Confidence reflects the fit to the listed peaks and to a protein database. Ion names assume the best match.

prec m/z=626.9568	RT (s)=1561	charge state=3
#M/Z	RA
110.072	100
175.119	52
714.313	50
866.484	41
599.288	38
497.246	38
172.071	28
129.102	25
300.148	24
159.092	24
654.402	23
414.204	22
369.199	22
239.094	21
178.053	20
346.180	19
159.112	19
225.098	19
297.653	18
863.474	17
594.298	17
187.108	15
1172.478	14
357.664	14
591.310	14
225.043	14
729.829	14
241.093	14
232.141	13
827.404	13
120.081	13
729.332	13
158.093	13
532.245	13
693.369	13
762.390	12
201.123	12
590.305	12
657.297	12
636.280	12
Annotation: 110.072: immonium H, 175.119: y1, 714.313: y5, 599.288: y4, 172.071: b2, 300.148: y4^2, 414.204: y6^2, 369.199: y2, 159.112: internal SV-28, 225.098: internal HS, 187.108: internal SV, 1172.478: y9, 357.664: y5^2, 729.829: y12^2+i, 827.404: y6, 729.332: y12^2, 158.093: y1-17, 532.245: y13^3, 590.305: b6-18, 636.280: y10^2
What it could be: {"NGLHSVVDDDLDTEH(cam)R": "70%", "another sequence or form": "30%"}

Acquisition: Material from Homo sapiens was analysed. Sample details: strain: HepG2; material: cells; genotype: FLAG-tagged Fam20C overexpression; extract: anti-FLAG immunoprecipitation, in-gel digest. Protease: trypsin. The measurements used Q Exactive as the mass spectrometer and HCD for fragmentation.